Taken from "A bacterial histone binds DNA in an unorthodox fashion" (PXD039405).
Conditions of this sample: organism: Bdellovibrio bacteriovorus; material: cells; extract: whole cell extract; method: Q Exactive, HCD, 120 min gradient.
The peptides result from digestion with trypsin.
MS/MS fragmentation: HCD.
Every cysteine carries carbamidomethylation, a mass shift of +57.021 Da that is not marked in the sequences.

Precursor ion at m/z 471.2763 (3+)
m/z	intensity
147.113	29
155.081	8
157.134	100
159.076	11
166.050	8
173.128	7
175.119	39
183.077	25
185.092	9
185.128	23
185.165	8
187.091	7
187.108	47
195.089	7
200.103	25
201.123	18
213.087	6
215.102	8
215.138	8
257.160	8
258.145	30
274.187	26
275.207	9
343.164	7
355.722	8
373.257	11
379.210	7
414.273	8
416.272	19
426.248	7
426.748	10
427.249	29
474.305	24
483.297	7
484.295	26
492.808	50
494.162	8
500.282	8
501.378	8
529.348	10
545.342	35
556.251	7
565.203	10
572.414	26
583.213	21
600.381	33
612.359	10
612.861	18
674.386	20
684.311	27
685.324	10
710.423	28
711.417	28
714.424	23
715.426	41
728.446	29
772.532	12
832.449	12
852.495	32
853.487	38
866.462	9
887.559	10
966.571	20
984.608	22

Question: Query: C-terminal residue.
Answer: The residue is lysine (K).

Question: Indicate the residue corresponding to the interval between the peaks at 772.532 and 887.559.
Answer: The interval measures 115.027 and matches aspartate (D), residue mass 115.027.

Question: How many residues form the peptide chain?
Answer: The peptide is 13 residues long.

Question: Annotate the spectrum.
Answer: 147.11 = y1; 275.21 = y2; 501.38 = y4; 572.41 = y5; 772.53 = y7; 887.56 = y8; 984.61 = y9; 492.81 = y9^2; 200.10 = b2; 484.30 = y9-17^2; 183.08 = b2-17

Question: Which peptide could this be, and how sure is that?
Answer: AQLDPDSIALLKK
Confidence: 99%

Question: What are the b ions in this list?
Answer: b2.

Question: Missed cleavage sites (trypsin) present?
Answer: 1 left uncut: after K12.

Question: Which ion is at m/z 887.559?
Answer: Peak at m/z 887.559, assigned y8: the last 8 residues (DSIALLKK), charge 1+.

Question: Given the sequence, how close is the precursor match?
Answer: The error is -0.8 ppm, given a calculated m/z of 471.2767.